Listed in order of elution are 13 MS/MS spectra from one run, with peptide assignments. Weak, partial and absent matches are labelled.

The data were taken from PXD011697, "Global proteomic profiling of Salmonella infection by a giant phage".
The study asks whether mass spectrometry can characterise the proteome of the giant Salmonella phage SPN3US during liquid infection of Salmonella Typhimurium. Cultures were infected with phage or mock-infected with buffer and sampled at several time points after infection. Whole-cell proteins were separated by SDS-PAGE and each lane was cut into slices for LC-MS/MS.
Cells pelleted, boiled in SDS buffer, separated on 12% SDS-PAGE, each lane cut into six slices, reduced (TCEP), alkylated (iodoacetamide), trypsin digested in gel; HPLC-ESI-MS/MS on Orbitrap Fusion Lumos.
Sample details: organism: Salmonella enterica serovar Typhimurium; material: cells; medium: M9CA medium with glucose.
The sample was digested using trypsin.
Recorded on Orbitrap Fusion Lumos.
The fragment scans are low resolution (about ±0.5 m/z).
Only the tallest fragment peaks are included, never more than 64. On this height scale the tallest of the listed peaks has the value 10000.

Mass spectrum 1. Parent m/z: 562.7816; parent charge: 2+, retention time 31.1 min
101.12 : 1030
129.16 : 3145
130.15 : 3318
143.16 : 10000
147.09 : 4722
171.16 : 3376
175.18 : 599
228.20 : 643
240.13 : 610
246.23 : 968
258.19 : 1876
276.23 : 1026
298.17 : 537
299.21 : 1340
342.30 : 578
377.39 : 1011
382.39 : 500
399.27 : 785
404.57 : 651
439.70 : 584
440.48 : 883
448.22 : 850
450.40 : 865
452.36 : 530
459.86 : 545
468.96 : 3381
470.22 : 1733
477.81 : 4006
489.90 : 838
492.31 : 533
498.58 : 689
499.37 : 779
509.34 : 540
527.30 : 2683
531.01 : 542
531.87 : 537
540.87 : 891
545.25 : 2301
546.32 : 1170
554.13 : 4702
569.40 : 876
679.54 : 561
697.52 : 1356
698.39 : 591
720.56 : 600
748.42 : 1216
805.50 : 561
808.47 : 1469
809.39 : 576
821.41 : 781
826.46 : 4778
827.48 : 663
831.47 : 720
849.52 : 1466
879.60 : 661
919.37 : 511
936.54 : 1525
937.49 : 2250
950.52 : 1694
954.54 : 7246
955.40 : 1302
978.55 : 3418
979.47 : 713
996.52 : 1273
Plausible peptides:
  AVQEQVATEK plus a sodium ion in place of a proton (+21.982 Da), site not determined (90%)
Identified fragments: [(129.16, "y1-H2O"), (130.15, "y1-NH3"), (143.16, "a2"), (147.09, "y1"), (171.16, "b2"), (258.19, "y2-H2O"), (276.23, "y2"), (299.21, "b3"), (377.39, "y3"), (448.22, "y4"), (450.40, "b4"), (468.96, "y8-H2O 2+"), (477.81, "y8 2+"), (527.30, "y9 2+"), (554.13, "parent-H2O 2+"), (748.42, "b7"), (808.47, "y7-H2O"), (821.41, "a8"), (826.46, "y7"), (827.48, "y7 13C"), (831.47, "b8-H2O"), (849.52, "b8"), (936.54, "y8-H2O"), (937.49, "y8-NH3"), (950.52, "a9"), (954.54, "y8"), (955.40, "y8 13C"), (978.55, "b9"), (979.47, "b9 13C")]

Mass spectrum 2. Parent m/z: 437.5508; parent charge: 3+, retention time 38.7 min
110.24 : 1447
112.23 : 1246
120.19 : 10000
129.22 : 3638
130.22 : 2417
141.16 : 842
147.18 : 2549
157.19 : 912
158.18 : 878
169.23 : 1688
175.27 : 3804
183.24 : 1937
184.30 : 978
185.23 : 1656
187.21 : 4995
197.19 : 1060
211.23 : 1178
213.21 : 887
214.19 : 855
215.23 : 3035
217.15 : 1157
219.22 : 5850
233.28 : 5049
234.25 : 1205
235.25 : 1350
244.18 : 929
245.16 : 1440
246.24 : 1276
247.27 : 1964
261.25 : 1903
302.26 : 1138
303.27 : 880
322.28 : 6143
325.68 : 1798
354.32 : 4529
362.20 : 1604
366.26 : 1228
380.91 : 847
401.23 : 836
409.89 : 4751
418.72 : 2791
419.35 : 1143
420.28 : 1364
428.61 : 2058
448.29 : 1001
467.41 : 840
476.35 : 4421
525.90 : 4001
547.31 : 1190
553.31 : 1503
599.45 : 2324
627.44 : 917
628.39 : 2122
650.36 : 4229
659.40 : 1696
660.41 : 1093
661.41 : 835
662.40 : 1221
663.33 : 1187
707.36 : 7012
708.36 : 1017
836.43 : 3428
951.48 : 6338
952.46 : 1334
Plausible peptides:
  IFVDEGPSM(+31.99)KR (85%)
Identified fragments: [(120.19, "F immonium"), (157.19, "y1-H2O"), (175.27, "y1"), (233.28, "a2"), (261.25, "b2"), (303.27, "y2"), (322.28, "b6-H2O 2+"), (325.68, "y5 2+"), (354.32, "y6 2+"), (418.72, "y7 2+"), (448.29, "y3-H2O"), (476.35, "y8 2+"), (525.90, "y9 2+"), (553.31, "y4"), (599.45, "y10 2+"), (650.36, "y5"), (707.36, "y6"), (708.36, "y6 13C"), (836.43, "y7"), (951.48, "y8"), (952.46, "y8 13C")]

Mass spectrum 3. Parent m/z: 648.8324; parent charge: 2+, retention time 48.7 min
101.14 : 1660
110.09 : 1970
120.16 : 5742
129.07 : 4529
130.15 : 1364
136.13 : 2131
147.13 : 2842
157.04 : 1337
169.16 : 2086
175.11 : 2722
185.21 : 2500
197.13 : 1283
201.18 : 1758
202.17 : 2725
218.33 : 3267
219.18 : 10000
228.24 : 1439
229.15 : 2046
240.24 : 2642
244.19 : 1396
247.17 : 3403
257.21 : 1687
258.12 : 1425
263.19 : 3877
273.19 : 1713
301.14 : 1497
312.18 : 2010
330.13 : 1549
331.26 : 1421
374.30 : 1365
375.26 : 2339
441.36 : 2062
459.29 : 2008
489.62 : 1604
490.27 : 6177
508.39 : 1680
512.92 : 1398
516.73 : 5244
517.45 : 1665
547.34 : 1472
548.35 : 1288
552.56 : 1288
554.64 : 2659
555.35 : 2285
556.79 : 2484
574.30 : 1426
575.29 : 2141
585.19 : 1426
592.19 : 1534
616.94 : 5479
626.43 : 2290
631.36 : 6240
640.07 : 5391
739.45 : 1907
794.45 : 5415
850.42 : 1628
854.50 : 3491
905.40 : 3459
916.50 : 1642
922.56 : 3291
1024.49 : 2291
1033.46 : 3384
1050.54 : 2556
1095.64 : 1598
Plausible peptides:
  FVQQYGN(+0.98)QLAK (95%)
Identified fragments: [(129.07, "y1-H2O"), (136.13, "Y immonium"), (147.13, "y1"), (201.18, "y2-NH3"), (218.33, "y2"), (219.18, "a2"), (229.15, "b2-H2O"), (247.17, "b2"), (331.26, "y3"), (375.26, "b3"), (441.36, "y4-H2O"), (459.29, "y4"), (574.30, "y5"), (575.29, "y10 2+"), (631.36, "y6"), (640.07, "parent-H2O 2+"), (794.45, "y7"), (922.56, "y8"), (1050.54, "y9")]

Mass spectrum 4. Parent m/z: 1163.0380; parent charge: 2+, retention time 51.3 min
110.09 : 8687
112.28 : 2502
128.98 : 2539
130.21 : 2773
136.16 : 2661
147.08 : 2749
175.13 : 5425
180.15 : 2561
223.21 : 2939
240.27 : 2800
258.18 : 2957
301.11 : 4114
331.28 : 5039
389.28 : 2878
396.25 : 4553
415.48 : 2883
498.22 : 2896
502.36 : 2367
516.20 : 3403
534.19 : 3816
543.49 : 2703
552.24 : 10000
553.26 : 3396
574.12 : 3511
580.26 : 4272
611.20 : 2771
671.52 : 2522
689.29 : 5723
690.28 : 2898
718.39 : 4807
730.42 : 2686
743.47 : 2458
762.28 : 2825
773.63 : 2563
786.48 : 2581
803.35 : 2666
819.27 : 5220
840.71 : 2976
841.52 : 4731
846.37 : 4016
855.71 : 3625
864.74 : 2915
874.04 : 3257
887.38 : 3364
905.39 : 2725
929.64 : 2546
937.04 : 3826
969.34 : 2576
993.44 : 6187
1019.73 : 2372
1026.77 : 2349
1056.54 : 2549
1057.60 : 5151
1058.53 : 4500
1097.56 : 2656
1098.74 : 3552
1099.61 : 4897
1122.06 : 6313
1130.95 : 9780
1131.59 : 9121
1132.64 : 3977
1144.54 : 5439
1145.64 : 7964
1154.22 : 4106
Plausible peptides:
  (+42.01)-IMNDEHFQHGGTNIHYLEK (40%)
Identified fragments: [(110.09, "H immonium"), (128.98, "y1-H2O"), (136.16, "Y immonium"), (147.08, "y1"), (258.18, "y2-H2O"), (389.28, "y3"), (498.22, "b4-H2O"), (516.20, "b4"), (552.24, "y4"), (553.26, "y4 13C"), (689.29, "y5"), (690.28, "y5 13C"), (762.28, "b13 2+"), (905.39, "y15 2+"), (1056.54, "y9-H2O"), (1057.60, "b8"), (1131.59, "y10"), (1132.64, "y10 13C"), (1154.22, "parent-H2O 2+")]

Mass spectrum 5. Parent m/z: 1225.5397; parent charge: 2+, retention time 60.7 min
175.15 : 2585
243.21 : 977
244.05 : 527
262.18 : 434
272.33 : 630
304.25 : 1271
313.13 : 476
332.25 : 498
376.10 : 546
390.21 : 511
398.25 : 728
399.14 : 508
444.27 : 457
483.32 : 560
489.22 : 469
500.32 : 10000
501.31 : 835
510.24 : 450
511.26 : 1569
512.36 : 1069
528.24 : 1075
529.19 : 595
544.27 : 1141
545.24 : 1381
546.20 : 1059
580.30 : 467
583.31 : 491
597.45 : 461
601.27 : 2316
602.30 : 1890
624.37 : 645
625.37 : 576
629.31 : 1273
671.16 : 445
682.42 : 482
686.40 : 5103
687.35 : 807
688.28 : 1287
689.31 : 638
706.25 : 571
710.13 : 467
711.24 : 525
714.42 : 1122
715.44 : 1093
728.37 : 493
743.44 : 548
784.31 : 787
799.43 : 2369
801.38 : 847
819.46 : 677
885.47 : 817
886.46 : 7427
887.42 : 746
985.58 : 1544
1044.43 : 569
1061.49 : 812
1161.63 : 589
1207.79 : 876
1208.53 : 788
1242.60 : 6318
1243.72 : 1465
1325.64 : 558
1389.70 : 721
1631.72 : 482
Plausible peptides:
  SN(+0.98)QNTC(+57.02)INQM(+15.99)PC(+57.02)VSLGEPVER (60%)
  SNQN(+0.98)TC(+57.02)INQM(+15.99)PC(+57.02)VSLGEPVER (20%)
  SNQ(+0.98)NTC(+57.02)INQM(+15.99)PC(+57.02)VSLGEPVER (15%)
Identified fragments (first sequence): [(175.15, "y1"), (304.25, "y2"), (313.13, "b3-H2O"), (483.32, "y4-NH3"), (500.32, "y4"), (501.31, "y4 13C"), (528.24, "b5-H2O"), (546.20, "b5"), (629.31, "y5"), (686.40, "y6"), (687.35, "y6 13C"), (688.28, "b6-H2O"), (706.25, "b6"), (799.43, "y7"), (801.38, "b7-H2O"), (819.46, "b7"), (886.46, "y8"), (887.42, "y8 13C"), (985.58, "y9"), (1044.43, "b9-NH3"), (1061.49, "b9"), (1208.53, "b10"), (1242.60, "y11"), (1243.72, "y11 13C"), (1389.70, "y12"), (1631.72, "y14")]

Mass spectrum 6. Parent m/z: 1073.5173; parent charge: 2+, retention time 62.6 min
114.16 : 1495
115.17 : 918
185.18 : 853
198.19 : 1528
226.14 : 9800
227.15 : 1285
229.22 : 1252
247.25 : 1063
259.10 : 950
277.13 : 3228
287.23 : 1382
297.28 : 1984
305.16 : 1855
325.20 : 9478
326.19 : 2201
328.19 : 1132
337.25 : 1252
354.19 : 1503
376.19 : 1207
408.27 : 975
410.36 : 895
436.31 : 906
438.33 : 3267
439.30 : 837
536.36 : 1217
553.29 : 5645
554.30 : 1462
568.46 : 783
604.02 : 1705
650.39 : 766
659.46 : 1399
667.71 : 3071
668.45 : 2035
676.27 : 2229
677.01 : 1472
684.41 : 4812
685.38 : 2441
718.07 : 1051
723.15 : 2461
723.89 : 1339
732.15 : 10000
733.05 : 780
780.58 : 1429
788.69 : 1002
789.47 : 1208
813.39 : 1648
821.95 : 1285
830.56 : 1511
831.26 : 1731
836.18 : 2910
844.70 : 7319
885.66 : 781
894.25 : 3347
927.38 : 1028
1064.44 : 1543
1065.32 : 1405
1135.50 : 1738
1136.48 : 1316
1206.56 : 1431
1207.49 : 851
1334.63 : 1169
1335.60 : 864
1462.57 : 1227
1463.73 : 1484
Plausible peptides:
  (+42.01)-VYAGNEHNHAAQQPQVLDI (80%)
Identified fragments: [(114.16, "a1 or y1-H2O"), (229.22, "y2-H2O"), (247.25, "y2"), (277.13, "a2"), (287.23, "b2-H2O"), (305.16, "b2"), (376.19, "b3"), (568.46, "b10 2+"), (604.02, "b11 2+"), (667.71, "y12 2+ or b12 2+"), (676.27, "b6"), (684.41, "y6"), (685.38, "y6 13C"), (732.15, "b13 2+"), (780.58, "b14 2+"), (813.39, "b7"), (844.70, "b15 2+"), (894.25, "b16 2+"), (927.38, "b8"), (1064.44, "b9"), (1135.50, "b10"), (1136.48, "b10 13C"), (1206.56, "b11"), (1207.49, "b11 13C"), (1334.63, "b12"), (1335.60, "b12 13C"), (1462.57, "b13")]

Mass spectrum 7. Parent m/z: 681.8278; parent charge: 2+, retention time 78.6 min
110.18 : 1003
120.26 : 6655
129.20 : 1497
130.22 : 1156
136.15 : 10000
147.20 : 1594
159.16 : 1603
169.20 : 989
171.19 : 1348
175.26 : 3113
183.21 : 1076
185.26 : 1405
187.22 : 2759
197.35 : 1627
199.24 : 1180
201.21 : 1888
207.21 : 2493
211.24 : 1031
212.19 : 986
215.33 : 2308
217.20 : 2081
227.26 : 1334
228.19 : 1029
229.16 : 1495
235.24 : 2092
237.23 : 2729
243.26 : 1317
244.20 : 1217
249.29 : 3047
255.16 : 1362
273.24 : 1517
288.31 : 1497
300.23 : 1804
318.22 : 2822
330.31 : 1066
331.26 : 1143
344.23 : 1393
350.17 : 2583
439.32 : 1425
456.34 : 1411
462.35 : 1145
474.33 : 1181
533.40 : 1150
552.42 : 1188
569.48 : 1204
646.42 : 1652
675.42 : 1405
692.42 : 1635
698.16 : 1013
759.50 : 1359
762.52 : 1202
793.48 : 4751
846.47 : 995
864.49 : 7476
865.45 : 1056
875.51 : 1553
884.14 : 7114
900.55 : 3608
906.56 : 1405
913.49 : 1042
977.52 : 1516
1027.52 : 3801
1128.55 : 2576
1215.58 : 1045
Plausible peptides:
  FSTYATW(+31.99)WIR (85%)
Identified fragments: [(136.15, "Y immonium"), (159.16, "W immonium"), (175.26, "y1"), (207.21, "a2"), (217.20, "b2-H2O"), (235.24, "b2"), (288.31, "y2"), (318.22, "b3-H2O"), (456.34, "y3-H2O"), (474.33, "y3"), (675.42, "y4-NH3"), (692.42, "y4"), (793.48, "y5"), (846.47, "y6-H2O"), (864.49, "y6"), (865.45, "y6 13C"), (1027.52, "y7"), (1128.55, "y8"), (1215.58, "y9")]

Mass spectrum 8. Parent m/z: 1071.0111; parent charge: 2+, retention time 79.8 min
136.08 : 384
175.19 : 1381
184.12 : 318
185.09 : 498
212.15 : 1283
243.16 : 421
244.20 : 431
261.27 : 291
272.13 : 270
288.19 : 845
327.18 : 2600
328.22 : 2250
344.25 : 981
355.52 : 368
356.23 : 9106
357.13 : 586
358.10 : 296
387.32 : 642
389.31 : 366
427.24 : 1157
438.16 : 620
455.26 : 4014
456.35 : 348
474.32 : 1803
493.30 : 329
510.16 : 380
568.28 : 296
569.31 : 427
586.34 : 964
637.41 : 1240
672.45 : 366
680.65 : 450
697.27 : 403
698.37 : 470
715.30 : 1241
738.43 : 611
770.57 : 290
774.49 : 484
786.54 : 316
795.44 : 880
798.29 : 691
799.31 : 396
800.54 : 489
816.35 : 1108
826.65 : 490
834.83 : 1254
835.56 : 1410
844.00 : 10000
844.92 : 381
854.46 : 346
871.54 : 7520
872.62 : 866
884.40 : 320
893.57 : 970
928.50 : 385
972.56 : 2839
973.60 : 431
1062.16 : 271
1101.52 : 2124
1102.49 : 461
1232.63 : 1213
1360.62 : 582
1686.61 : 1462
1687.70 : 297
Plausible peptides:
  C(+39.99)VIVPNDQMETPHYSVLR (75%)
Identified fragments: [(136.08, "Y immonium"), (175.19, "y1"), (243.16, "b2"), (288.19, "y2"), (356.23, "b3"), (357.13, "b3 13C"), (387.32, "y3"), (427.24, "a4"), (455.26, "b4"), (474.32, "y4"), (637.41, "y5"), (738.43, "y12 2+"), (774.49, "y6"), (795.44, "y13 2+"), (834.83, "y14-H2O 2+ or b14 2+"), (844.00, "y14 2+"), (854.46, "y7-NH3"), (871.54, "y7"), (872.62, "y7 13C"), (893.57, "y15 2+"), (972.56, "y8"), (973.60, "y8 13C"), (1062.16, "parent-H2O 2+"), (1101.52, "y9"), (1102.49, "y9 13C"), (1232.63, "y10"), (1360.62, "y11")]

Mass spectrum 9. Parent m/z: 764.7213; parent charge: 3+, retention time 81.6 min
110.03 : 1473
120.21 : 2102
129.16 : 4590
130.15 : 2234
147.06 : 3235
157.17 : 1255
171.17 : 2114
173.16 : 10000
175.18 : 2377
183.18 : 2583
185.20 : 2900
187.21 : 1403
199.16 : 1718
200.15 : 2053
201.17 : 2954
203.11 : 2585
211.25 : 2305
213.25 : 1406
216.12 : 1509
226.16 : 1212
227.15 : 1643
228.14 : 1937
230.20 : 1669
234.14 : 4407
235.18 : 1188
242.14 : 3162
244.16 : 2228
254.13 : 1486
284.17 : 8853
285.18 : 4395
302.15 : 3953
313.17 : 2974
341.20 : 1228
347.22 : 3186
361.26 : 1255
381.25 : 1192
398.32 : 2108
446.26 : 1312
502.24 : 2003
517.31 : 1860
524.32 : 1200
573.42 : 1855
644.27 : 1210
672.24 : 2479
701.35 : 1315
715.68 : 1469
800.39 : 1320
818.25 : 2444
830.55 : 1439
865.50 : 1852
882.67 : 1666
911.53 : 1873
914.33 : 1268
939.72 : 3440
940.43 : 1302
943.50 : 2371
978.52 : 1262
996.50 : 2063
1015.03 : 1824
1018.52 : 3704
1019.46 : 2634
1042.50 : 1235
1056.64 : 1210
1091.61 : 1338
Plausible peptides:
  DSVINEGFNVAKPW(+31.99)ADAVISK (85%)
Identified fragments: [(120.21, "F immonium"), (129.16, "y1-H2O"), (147.06, "y1"), (203.11, "b2"), (216.12, "y2-H2O"), (234.14, "y2"), (284.17, "b3-H2O"), (302.15, "b3"), (347.22, "y3"), (446.26, "y4"), (517.31, "y5"), (818.25, "y15 2+"), (882.67, "y16 2+"), (939.72, "y17 2+"), (996.50, "y18 2+"), (1018.52, "y9"), (1019.46, "y9 13C")]

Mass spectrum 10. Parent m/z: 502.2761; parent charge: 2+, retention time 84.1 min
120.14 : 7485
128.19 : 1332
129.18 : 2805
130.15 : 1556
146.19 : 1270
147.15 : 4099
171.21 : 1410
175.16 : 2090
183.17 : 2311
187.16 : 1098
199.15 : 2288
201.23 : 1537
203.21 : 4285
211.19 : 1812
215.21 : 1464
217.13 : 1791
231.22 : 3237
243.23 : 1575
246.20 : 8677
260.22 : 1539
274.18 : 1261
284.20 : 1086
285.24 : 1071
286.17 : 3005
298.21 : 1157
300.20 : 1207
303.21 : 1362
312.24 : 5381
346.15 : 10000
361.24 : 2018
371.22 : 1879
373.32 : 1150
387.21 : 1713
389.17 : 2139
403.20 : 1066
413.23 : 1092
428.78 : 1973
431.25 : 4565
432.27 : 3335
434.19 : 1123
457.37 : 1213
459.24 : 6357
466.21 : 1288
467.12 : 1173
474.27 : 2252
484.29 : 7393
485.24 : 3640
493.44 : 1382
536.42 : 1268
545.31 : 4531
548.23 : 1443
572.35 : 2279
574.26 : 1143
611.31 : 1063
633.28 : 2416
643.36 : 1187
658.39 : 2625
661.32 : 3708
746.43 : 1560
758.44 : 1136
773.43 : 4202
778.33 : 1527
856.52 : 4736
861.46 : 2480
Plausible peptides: none found

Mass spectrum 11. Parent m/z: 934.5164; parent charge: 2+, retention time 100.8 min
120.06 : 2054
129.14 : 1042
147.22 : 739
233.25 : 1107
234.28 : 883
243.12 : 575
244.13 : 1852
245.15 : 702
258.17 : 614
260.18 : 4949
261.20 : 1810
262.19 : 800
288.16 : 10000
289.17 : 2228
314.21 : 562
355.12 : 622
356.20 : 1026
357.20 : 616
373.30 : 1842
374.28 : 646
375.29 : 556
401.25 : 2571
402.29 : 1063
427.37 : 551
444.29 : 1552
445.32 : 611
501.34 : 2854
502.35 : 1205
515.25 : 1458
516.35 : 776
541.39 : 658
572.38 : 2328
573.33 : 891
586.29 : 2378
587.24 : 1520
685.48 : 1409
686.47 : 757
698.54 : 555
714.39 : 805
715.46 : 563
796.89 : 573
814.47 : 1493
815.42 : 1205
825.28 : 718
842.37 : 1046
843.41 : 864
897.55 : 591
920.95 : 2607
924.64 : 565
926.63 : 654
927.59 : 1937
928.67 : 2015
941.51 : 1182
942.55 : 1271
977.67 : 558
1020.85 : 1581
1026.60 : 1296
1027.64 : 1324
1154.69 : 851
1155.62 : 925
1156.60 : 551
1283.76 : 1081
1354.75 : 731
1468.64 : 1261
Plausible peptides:
  (+26.02)-NFINAQQVIELAGPLSK (90%)
Identified fragments: [(120.06, "F immonium"), (129.14, "y1-H2O"), (147.22, "y1"), (260.18, "a2"), (288.16, "b2"), (373.30, "a3"), (401.25, "b3"), (427.37, "y4-NH3"), (444.29, "y4"), (445.32, "y4 13C"), (501.34, "y5"), (502.35, "y5 13C"), (515.25, "b4"), (572.38, "y6"), (573.33, "y6 13C"), (586.29, "b5"), (685.48, "y7"), (714.39, "b6"), (814.47, "y8 or a7"), (825.28, "b7-NH3"), (842.37, "b7"), (927.59, "y9"), (941.51, "b8"), (1026.60, "y10"), (1154.69, "y11"), (1155.62, "a10")]

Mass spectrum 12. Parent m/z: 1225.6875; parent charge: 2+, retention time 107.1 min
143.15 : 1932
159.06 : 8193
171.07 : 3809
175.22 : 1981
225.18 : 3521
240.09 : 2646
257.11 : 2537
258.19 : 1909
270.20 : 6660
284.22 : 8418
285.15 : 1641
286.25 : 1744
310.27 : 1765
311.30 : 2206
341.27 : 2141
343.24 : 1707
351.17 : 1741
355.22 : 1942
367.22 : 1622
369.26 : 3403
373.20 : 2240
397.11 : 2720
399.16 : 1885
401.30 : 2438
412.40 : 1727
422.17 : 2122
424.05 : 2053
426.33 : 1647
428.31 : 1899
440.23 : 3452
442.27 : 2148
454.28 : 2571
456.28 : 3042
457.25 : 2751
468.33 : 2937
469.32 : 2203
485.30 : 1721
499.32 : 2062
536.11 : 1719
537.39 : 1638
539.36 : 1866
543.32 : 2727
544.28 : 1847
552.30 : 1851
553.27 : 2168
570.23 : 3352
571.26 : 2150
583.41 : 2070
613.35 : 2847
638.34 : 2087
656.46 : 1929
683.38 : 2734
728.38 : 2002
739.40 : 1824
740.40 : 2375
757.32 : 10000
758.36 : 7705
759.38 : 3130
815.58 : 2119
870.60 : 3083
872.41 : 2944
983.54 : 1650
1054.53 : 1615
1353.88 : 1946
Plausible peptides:
  LEQQALAGGDLPVQTLSDVILLR picked at isotope +1 (90%)
Identified fragments: [(175.22, "y1"), (225.18, "b2-H2O"), (270.20, "y2-H2O"), (343.24, "a3"), (401.30, "y3"), (499.32, "b4"), (552.30, "b5-H2O"), (553.27, "b5-NH3"), (570.23, "b5"), (613.35, "y5"), (683.38, "b6"), (728.38, "y6"), (815.58, "y7"), (983.54, "b10"), (1353.88, "y12")]

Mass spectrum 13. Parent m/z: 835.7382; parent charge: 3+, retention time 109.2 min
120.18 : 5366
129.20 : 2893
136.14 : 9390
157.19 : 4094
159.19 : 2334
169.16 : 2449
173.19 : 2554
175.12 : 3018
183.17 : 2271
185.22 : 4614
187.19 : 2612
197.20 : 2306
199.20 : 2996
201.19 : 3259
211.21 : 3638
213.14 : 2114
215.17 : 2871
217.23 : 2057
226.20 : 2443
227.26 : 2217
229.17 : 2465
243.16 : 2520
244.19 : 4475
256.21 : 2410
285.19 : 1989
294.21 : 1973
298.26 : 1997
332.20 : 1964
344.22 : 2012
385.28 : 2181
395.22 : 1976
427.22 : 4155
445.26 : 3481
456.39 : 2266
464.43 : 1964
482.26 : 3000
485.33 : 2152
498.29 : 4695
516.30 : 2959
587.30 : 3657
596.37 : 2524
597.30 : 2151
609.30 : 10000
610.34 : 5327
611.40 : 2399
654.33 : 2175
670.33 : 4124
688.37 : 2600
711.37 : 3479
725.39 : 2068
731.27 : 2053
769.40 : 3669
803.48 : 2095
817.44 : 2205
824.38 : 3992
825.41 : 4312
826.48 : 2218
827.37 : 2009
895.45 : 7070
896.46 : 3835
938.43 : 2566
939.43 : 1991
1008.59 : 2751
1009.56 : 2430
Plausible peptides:
  VSAASAQPGDVLIC(+57.02)C(+57.02)FGSSVPEPR picked at isotope +1 (40%)
Identified fragments: [(120.18, "F immonium"), (157.19, "y1-H2O"), (159.19, "a2"), (169.16, "b2-H2O"), (175.12, "y1"), (187.19, "b2"), (201.19, "y3 2+"), (498.29, "y4"), (596.37, "b13-H2O 2+"), (769.40, "b9")]